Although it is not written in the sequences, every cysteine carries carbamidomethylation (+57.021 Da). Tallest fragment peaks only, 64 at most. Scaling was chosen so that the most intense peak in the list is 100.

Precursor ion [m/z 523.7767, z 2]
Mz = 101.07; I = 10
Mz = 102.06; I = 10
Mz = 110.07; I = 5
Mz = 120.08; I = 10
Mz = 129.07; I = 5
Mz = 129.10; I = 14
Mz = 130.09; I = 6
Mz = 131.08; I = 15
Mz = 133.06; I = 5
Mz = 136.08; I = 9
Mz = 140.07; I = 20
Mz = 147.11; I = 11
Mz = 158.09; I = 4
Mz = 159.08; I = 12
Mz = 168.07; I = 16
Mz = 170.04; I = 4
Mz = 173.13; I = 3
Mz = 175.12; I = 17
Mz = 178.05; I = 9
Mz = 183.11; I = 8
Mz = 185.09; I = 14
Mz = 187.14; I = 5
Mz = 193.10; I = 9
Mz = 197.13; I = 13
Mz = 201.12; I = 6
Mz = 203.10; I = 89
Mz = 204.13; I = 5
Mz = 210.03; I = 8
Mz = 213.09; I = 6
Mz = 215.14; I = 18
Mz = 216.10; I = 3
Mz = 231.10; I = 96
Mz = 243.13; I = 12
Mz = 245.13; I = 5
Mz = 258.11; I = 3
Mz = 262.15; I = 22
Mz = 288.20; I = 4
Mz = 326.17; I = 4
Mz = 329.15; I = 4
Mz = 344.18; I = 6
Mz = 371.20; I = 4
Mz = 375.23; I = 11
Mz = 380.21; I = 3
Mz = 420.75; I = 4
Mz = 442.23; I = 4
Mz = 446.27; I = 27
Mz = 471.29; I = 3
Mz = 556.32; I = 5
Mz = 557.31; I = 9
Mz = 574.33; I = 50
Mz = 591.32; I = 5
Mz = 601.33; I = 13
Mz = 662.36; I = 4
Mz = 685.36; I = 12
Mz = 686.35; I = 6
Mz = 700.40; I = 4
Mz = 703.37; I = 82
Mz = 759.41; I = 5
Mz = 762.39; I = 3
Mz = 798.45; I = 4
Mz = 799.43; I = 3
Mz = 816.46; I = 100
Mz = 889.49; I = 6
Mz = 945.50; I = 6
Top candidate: TEIEQALSR
Chance of being right: 99%
Share of listed intensity explained: 72%
Bond coverage: 8 of 8
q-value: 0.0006
Precursor neutral mass: 1045.539 Da
Order not shown by the fragments: none
Matched peaks:
175.12	y1
262.15	y2
375.23	y3
446.27	y4
574.33	y5
703.37	y6
816.46	y7
945.50	y8
231.10	b2
344.18	b3
158.09	y1-NH3
245.13	y2-NH3
556.32	y5-H2O
557.31	y5-NH3
685.36	y6-H2O
686.35	y6-NH3
798.45	y7-H2O
799.43	y7-NH3
213.09	b2-H2O
326.17	b3-H2O
203.10	a2
173.13	internal LS-CO
183.11	internal LS-H2O
201.12	internal LS
215.14	internal EI-CO
243.13	internal EI
258.11	internal EQ
329.15	internal EQA
371.20	internal IEQ
442.23	internal IEQA
101.07	imm Q
102.06	imm E

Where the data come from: The proteins underwent trypsin digestion. Instrument of acquisition: Q Exactive.